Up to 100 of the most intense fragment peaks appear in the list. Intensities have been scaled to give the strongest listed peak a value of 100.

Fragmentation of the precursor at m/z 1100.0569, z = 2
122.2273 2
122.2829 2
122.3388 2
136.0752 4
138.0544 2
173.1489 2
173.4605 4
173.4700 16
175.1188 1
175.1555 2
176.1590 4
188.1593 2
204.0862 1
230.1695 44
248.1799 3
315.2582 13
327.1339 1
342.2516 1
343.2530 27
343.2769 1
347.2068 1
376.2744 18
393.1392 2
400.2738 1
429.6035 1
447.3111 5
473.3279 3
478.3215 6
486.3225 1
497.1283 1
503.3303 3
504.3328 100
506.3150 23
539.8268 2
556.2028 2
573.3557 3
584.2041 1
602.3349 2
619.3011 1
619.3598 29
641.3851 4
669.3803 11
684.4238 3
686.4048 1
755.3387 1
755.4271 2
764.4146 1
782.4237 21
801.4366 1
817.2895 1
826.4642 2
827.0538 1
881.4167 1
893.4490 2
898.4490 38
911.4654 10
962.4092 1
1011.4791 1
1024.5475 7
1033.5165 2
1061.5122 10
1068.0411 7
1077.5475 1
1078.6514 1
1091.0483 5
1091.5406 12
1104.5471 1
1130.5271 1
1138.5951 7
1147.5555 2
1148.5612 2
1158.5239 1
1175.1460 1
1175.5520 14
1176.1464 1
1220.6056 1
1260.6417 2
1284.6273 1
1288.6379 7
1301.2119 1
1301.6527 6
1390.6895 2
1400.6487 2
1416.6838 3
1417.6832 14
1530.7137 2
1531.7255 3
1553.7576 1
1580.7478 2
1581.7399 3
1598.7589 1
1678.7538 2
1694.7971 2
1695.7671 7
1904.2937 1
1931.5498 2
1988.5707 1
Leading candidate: [TMT6plex]-LYYNDYNLEYN[Deamidated]GAK[TMT6plex] [very high]
Elemental formula: C96[13C]8H149N19[15N]2O31 | Calculated mass: 2198.0937 Da | Precursor error: +2.5 ppm | Intensity explained: 82% | Backbone bonds with an ion: 13 of 13 | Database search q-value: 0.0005 | Precursor neutral mass: 2198.099 Da | Order not fixed by the main ion series: none
Labelled peaks: immonium Y = 136.08 | tag ion = 230.17 | a1 = 315.26 | int. YY = 327.13 | b1 = 343.25 | y1 = 376.27 | int. YND = 393.14 | y2 = 447.31 | a2 = 478.32 | y3-H2O = 486.32 | y3 = 504.33 | b2 = 506.32 | int. YYND = 556.20 | y4-NH3 = 602.33 | y4 = 619.36 | a3 = 641.39 | b3 = 669.38 | y5 = 782.42 | b5-NH3 = 881.42 | y6-H2O = 893.45 | b5 = 898.45 | y6 = 911.47 | y7 = 1024.55 | a6 = 1033.52 | b6 = 1061.51 | p-H2O(2+) = 1091.05 | p-NH3(2+) = 1091.54 | y8 = 1138.60 | a7 = 1147.56 | a7+i = 1148.56 | b7-NH3 = 1158.52 | b7 = 1175.55 | a8 = 1260.64 | y9-NH3 = 1284.63 | b8 = 1288.64 | y9 = 1301.65 | b9-NH3 = 1400.65 | y10 = 1416.68 | b9 = 1417.68 | y11 = 1530.71 | y11+i = 1531.73 | b10 = 1580.75 | b10+i = 1581.74 | b11-NH3 = 1678.75 | b11 = 1695.77

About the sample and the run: Sampled organism(s): Thermochaetoides thermophila. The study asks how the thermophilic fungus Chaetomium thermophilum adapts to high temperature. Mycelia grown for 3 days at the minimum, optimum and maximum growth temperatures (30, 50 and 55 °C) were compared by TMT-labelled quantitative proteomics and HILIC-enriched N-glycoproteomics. Recorded for this sample: strain: CGMCC 3.17990; material: mycelium; medium: CCM medium; time: 3 days growth; temperature: 30, 50 and 55 °C mixed in one TMT set; fraction: 6. Protease used: trypsin. Instrument: Q Exactive Plus, HCD.